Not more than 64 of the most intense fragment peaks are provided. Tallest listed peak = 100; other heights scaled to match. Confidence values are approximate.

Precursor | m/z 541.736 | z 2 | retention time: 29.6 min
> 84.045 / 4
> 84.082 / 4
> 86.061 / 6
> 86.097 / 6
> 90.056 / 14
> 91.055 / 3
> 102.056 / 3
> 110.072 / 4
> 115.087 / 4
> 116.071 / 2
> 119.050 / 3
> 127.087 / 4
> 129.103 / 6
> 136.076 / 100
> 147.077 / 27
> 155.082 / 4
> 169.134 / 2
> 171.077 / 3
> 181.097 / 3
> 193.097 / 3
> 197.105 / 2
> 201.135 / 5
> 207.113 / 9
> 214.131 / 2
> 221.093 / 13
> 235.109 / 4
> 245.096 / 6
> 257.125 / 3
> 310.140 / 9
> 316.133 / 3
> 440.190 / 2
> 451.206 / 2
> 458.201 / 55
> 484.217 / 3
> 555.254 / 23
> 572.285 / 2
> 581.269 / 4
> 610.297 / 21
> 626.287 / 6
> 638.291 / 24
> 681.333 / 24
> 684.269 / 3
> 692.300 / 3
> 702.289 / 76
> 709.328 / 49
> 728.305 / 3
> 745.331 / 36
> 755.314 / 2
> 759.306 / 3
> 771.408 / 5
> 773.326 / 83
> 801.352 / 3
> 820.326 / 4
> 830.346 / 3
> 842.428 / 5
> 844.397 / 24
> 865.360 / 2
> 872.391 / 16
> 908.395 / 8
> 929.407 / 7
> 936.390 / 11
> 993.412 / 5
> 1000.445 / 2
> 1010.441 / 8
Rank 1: GREDPM[Oxidation]AYGA
ID confidence: 99%
Other contenders: n/a
Mods: oxidation on M6; Elemental formula: C44H67N13O17S; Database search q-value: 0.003; Protein match: Ameloblastin (AMBN, Q9NP70); Position in protein: 268-277; Protein's organism: Homo sapiens; Observed mass: 1081.457 Da
Fragment matches:
y1 90.056
y2 147.077
y3 310.140
b2 214.131
b4 458.201
b5 555.254
b6 702.289
b7 773.326
b8 936.390
b9 993.412
b2-NH3 197.105
b4-H2O 440.190
b6-CH4SO 638.291
b7-CH4SO 709.328
b7-H2O 755.314
b8-CH4SO 872.391
b9-CH4SO 929.407
a7 745.331
a8 908.395
int. YG-CO 193.097
int. AY-CO 207.113
int. YG 221.093
int. AY 235.109
int. PM[Oxidation] 245.096
int. PM[Oxidation]A 316.133
imm E-H2O 84.045
imm E 102.056
imm Y 136.076

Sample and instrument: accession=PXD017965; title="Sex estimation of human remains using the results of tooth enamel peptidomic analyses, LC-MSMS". Sample origin: Homo sapiens. Sample conditions: material: tooth enamel (archaeological remains). The samples were not digested with a protease. Spectra from Q Exactive.